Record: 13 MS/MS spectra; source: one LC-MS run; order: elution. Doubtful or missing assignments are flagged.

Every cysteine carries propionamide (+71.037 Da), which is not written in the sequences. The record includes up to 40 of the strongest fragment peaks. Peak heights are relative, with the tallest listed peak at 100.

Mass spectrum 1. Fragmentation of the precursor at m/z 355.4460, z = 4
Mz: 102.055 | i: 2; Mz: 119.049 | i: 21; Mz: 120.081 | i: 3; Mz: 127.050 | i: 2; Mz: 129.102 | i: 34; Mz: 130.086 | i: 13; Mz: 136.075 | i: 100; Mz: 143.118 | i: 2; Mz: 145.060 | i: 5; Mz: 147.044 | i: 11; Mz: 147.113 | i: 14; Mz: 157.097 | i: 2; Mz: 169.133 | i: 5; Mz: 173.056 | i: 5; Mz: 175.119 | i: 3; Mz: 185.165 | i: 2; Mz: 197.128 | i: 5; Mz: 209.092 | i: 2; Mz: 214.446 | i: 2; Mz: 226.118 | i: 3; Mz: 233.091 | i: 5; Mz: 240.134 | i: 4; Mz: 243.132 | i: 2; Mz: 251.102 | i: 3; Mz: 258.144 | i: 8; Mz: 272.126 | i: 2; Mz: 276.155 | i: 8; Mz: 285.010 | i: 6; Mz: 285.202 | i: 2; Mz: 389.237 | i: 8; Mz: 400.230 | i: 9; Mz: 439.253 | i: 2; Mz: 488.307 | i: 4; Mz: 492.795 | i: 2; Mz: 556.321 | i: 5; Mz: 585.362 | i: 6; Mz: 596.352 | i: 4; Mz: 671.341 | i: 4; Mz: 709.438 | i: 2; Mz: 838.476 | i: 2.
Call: YDGVDRKPVIEK, probability 0.98
Theoretical neutral mass: 1417.7565 Da
Precursor mass error: -1.1 ppm
Intensity explained: 75%
Residues the ladder does not order: Y1-V4, D5-K7
Annotated peaks: y1 at 147.113, y2 at 276.155, y3 at 389.237, y4 at 488.307, y5 at 585.362, y8^2+ at 492.795, y1-18 at 129.102, y1-17 at 130.086, y2-18 at 258.144, a2 at 251.102, int(DG-28) at 145.060, int(GV) at 157.097, int(PV-28) at 169.133, int(DG) at 173.056, int(PV) at 197.128, int(IE) at 243.132, int(DGV) at 272.126, int(RK) at 285.202, int(DRK) at 400.230, int(PVIE) at 439.253, imm. E at 102.055, imm. Y at 136.075

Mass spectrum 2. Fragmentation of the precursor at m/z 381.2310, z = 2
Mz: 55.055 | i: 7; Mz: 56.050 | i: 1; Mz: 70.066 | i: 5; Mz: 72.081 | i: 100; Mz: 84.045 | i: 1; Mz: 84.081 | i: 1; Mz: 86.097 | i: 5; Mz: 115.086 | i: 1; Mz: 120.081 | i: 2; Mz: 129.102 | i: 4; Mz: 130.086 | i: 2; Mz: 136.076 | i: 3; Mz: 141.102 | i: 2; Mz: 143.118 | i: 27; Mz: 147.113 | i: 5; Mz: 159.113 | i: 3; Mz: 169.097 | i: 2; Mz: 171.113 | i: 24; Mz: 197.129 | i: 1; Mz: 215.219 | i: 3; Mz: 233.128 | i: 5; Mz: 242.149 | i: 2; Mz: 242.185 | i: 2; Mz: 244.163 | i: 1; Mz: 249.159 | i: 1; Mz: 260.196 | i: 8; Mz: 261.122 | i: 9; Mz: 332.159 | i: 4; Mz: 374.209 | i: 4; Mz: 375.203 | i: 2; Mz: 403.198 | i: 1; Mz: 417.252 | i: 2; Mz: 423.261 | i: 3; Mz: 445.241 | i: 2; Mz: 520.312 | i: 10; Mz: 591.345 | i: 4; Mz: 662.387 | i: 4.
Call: no peptide assigned

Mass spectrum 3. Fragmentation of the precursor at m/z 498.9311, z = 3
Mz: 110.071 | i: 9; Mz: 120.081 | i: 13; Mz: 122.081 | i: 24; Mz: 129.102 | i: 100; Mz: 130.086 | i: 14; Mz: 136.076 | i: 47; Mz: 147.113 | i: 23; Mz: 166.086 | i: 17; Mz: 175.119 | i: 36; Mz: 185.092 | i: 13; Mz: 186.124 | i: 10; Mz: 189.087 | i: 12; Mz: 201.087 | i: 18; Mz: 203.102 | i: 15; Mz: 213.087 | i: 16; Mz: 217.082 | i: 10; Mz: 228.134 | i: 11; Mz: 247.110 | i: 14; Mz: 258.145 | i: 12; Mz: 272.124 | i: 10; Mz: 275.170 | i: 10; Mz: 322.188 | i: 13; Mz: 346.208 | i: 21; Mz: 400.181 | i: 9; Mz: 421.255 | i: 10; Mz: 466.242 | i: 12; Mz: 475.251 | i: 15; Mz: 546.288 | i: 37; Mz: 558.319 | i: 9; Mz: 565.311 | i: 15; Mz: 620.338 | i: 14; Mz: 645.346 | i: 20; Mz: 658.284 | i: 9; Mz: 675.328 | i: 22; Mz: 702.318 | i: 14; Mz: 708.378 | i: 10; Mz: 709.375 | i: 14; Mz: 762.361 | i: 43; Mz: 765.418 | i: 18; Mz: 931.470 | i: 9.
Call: VKYTQLSEAEAQK, probability 0.99
Theoretical neutral mass: 1493.7726 Da
Precursor mass error: -0.7 ppm
Intensity explained: 52%
Source protein: Proteasome endopeptidase complex (PANT1444_LOCUS6693, A0A7S0EDV3)
Residues the ladder does not order: V1-Q5
Annotated peaks: y1 at 147.113, y2 at 275.170, y3 at 346.208, y4 at 475.251, y5 at 546.288, y6 at 675.328, y7 at 762.361, b5 at 620.338, y1-18 at 129.102, y1-17 at 130.086, y2-17 at 258.145, b8-18^2+ at 466.242, int(AEA) at 272.124, int(AEAQ) at 400.181, imm. Y at 136.076

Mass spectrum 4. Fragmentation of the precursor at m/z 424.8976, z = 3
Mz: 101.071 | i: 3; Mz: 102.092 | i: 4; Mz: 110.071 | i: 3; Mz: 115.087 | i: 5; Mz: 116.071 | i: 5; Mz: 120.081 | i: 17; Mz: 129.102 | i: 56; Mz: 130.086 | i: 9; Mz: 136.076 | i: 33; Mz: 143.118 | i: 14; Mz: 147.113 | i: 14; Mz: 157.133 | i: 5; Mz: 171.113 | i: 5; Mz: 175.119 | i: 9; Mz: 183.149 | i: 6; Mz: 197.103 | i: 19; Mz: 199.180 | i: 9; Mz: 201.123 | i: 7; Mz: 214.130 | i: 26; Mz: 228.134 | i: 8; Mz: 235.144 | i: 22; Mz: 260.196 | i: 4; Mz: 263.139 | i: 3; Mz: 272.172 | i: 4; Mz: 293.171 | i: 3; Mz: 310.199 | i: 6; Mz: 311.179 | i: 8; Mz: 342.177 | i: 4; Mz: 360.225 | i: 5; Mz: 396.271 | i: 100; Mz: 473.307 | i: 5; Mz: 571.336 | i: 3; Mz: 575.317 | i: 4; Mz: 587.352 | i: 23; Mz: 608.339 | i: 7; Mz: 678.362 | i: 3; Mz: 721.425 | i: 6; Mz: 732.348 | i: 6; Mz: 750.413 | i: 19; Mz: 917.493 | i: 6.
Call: IIDAKDEAELR, probability 0.45
Annotated peaks: y1 at 175.119, y6 at 732.348, a2 at 199.180

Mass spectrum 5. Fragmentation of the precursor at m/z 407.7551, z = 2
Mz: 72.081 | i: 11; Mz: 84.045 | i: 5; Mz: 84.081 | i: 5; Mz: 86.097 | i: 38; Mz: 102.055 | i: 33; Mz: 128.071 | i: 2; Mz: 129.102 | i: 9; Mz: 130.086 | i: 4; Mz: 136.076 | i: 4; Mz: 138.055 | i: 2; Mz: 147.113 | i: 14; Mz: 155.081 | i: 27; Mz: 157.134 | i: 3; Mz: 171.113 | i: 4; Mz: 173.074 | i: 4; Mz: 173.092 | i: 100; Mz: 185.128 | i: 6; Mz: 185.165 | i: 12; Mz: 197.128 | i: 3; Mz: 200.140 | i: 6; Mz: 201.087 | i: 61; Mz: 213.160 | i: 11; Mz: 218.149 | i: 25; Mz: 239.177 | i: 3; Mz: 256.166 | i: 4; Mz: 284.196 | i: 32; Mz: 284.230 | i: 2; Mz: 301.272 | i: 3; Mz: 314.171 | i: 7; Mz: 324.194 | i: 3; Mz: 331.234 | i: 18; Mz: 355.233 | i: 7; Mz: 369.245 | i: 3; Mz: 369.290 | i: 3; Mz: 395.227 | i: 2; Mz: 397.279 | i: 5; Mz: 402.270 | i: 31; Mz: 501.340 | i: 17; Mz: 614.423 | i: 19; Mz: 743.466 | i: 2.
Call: ALEVALAK, probability 0.98
Theoretical neutral mass: 813.4960 Da
Precursor mass error: -0.4 ppm
Intensity explained: 51%
Source protein: Heat shock protein 70 (PANT1444_LOCUS20574, A0A7S0NFU7)
Residues the ladder does not order: none
Annotated peaks: y1 at 147.113, y2 at 218.149, y3 at 331.234, y4 at 402.270, y5 at 501.340, y7 at 743.466, b2 at 185.128, b3 at 314.171, y1-18 at 129.102, y1-17 at 130.086, y2-18 at 200.140, b4-18 at 395.227, a2 at 157.134, int(ALA) at 256.166, int(VAL) at 284.196, int(VALA) at 355.233, imm. V at 72.081, imm. E-18 at 84.045, imm. K-17 at 84.081, imm. L/I at 86.097, imm. E at 102.055

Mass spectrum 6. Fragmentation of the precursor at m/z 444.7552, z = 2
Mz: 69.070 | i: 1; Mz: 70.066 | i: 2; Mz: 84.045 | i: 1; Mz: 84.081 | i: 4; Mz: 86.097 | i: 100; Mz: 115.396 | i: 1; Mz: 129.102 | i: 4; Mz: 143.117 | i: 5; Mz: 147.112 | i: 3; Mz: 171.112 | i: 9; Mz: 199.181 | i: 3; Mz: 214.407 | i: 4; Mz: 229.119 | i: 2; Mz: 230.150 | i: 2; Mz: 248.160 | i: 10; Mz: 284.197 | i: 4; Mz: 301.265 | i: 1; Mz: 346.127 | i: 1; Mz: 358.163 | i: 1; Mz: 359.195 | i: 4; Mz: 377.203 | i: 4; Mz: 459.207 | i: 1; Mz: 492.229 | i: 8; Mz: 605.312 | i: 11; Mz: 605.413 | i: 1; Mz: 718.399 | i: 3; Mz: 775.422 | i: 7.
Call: LGVELETK, probability 0.85
Theoretical neutral mass: 887.4964 Da
Precursor mass error: -0.6 ppm
Intensity explained: 80%
Source protein: Uncharacterized protein (PANT1444_LOCUS12103, A0A6T7S4T0)
Residues the ladder does not order: V3-L5
Annotated peaks: y1 at 147.112, y2 at 248.160, y3 at 377.203, y6 at 718.399, y7 at 775.422, b2 at 171.112, y1-18 at 129.102, y2-18 at 230.150, y3-18 at 359.195, a2 at 143.117, int(VE) at 229.119, imm. E-18 at 84.045, imm. K-17 at 84.081, imm. L/I at 86.097

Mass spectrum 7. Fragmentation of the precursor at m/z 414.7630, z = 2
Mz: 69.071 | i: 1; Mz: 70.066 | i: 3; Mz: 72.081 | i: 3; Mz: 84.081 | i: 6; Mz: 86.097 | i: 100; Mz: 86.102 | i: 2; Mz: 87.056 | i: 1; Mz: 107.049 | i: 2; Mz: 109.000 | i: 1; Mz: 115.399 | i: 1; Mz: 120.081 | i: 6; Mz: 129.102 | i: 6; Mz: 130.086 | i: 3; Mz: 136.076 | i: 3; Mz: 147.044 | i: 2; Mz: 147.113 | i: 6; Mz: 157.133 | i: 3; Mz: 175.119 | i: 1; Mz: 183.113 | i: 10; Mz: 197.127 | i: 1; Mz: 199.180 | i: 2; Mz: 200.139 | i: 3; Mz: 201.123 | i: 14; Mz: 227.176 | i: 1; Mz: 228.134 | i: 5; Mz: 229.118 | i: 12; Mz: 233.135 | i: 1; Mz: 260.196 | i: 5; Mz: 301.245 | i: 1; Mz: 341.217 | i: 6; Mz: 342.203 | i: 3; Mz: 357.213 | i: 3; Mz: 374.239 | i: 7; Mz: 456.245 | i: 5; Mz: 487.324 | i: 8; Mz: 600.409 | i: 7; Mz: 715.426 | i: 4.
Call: DLLQVLK, probability 0.35
Annotated peaks: y1 at 147.113, y2 at 260.196, y4 at 487.324, y5 at 600.409, b2 at 229.118, b3 at 342.203, y1-18 at 129.102, y1-17 at 130.086, a2 at 201.123, int(LL-28) at 199.180, int(QV-28) at 200.139, int(LL) at 227.176, int(QV) at 228.134, int(LQV) at 341.217, imm. V at 72.081, imm. K-17 at 84.081, imm. L/I at 86.097

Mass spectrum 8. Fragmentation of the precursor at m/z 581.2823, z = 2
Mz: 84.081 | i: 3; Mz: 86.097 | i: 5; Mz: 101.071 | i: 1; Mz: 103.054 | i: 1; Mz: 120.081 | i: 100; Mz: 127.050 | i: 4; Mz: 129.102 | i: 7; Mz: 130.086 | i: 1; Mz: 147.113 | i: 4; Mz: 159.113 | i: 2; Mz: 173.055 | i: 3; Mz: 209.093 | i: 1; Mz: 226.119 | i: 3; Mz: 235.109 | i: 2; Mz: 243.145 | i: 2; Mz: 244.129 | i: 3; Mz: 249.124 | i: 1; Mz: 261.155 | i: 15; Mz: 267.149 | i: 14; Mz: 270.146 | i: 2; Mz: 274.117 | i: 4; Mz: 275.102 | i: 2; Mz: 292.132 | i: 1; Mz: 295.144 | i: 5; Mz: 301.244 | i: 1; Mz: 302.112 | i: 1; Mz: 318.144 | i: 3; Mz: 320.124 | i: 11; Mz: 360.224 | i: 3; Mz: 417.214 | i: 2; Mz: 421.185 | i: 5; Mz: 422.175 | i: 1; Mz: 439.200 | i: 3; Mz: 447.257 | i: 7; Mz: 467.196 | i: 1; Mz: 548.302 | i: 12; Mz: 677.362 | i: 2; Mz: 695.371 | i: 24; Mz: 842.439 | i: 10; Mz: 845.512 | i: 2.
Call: no reliable match

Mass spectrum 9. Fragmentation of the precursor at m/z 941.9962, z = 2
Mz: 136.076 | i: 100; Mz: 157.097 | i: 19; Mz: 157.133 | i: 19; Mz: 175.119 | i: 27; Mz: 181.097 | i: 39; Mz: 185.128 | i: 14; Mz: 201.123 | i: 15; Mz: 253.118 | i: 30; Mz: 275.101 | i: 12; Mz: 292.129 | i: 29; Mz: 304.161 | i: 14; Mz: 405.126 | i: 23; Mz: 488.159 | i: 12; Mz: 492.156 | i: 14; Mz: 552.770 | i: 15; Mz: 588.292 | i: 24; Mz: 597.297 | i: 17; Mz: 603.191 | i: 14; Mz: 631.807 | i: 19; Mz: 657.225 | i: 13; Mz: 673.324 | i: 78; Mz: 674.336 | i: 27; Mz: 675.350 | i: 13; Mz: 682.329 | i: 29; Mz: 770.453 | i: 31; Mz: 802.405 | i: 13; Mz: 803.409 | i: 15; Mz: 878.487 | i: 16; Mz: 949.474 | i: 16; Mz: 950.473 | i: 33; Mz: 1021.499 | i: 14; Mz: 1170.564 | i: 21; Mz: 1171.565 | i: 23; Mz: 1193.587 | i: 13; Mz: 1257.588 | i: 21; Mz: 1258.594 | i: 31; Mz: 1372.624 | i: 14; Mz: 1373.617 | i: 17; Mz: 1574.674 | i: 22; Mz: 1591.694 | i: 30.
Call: no peptide assigned

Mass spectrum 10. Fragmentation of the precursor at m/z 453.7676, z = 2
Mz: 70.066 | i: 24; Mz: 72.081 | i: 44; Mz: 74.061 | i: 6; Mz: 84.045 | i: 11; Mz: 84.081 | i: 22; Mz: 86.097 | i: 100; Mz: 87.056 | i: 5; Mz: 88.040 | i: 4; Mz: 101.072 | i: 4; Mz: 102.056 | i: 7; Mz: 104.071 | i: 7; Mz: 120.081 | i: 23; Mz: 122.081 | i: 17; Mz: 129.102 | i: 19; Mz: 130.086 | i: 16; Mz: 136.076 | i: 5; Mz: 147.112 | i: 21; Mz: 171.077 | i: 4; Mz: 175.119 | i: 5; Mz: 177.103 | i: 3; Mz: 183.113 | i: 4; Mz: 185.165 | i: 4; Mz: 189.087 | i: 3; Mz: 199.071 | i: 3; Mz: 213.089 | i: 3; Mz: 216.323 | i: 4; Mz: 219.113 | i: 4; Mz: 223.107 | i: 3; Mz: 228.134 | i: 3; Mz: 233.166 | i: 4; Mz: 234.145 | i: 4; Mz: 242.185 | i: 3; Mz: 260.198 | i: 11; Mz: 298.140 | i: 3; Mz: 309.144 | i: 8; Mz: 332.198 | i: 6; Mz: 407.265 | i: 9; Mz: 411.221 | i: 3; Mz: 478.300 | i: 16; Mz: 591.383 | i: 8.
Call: ESVLAFLK, probability 0.95
Theoretical neutral mass: 905.5222 Da
Precursor mass error: -1.7 ppm
Intensity explained: 73%
Source protein: NAA35-like TPR repeats domain-containing protein (PANT1444_LOCUS22199, A0A7S0I6N1)
Residues the ladder does not order: E1-V3
Annotated peaks: y1 at 147.112, y2 at 260.198, y3 at 407.265, y4 at 478.300, y5 at 591.383, y1-18 at 129.102, y1-17 at 130.086, y2-18 at 242.185, b2-18 at 199.071, b3-18 at 298.140, b4-18 at 411.221, a1 at 102.056, a2 at 189.087, int(AF) at 219.113, int(LAF) at 332.198, imm. V at 72.081, imm. E-18 at 84.045, imm. K-17 at 84.081, imm. L/I at 86.097, imm. F at 120.081

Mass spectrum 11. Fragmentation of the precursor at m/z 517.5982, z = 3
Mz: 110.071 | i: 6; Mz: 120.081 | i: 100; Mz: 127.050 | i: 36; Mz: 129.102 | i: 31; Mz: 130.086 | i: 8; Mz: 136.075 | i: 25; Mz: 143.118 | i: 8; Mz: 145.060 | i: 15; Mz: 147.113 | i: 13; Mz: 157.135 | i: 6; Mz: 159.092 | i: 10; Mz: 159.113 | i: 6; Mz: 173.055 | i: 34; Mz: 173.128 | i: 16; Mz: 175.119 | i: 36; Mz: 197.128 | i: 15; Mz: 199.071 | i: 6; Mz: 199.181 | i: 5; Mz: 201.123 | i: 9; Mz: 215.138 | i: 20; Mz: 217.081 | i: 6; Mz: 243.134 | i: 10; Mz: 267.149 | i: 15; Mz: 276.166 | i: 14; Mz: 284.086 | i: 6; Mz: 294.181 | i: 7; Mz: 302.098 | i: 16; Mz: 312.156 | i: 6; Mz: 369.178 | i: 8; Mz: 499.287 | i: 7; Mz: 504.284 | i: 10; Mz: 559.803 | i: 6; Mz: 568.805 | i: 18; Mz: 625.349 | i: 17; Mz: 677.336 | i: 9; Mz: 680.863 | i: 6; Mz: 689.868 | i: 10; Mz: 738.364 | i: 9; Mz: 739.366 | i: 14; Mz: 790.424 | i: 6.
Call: no peptide assigned

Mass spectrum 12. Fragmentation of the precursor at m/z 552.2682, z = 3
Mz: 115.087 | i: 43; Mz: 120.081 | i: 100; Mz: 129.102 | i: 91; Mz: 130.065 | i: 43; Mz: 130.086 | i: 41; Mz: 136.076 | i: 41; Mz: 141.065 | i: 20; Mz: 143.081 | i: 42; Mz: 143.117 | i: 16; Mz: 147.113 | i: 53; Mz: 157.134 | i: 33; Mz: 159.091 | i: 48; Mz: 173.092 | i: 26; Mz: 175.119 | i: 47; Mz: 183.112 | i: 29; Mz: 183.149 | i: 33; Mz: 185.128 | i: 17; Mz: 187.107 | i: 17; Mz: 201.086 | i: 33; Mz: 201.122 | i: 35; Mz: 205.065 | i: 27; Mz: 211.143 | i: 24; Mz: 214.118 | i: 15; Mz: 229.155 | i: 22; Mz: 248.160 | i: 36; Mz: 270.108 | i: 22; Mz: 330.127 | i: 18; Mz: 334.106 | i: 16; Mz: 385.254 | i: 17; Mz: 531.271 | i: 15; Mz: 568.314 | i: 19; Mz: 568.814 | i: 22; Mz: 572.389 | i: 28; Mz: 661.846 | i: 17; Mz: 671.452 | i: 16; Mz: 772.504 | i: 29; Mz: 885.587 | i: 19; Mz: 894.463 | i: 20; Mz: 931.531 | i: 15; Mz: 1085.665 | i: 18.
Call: MGESDGFLDRLWTK, probability 0.90
Theoretical neutral mass: 1653.7821 Da
Precursor mass error: +0.4 ppm
Intensity explained: 35%
Residues the ladder does not order: M1-D5, G6-F7, L8-W12
Annotated peaks: y1 at 147.113, y2 at 248.160, y7 at 931.531, y9^2+ at 568.314, y1-18 at 129.102, y1-17 at 130.086, imm. F at 120.081, imm. W at 159.091, y9^2+ M+1 at 568.814

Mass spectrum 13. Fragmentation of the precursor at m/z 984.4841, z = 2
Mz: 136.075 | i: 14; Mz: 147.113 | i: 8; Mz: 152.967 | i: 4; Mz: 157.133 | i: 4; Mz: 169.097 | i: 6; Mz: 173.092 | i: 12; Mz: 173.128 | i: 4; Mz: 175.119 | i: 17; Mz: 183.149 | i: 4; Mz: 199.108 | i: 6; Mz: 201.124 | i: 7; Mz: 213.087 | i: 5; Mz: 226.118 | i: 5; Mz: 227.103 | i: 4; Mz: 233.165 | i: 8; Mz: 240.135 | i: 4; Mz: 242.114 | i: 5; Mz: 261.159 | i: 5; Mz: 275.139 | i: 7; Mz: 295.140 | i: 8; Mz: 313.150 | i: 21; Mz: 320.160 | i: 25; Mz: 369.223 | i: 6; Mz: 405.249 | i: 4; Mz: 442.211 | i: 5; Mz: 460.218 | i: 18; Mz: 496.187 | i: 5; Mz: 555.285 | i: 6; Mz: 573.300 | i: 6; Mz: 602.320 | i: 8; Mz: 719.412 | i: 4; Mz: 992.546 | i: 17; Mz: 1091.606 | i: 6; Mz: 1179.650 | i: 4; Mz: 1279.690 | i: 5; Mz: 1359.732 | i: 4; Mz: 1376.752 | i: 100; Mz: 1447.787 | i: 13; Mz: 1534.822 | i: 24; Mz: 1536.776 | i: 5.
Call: unidentified

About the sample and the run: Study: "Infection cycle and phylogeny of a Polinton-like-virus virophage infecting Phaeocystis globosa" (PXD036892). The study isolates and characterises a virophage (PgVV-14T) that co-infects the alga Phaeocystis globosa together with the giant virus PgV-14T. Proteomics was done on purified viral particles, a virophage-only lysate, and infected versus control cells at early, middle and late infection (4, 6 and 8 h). Digest: trypsin. The fragmentation method was HCD.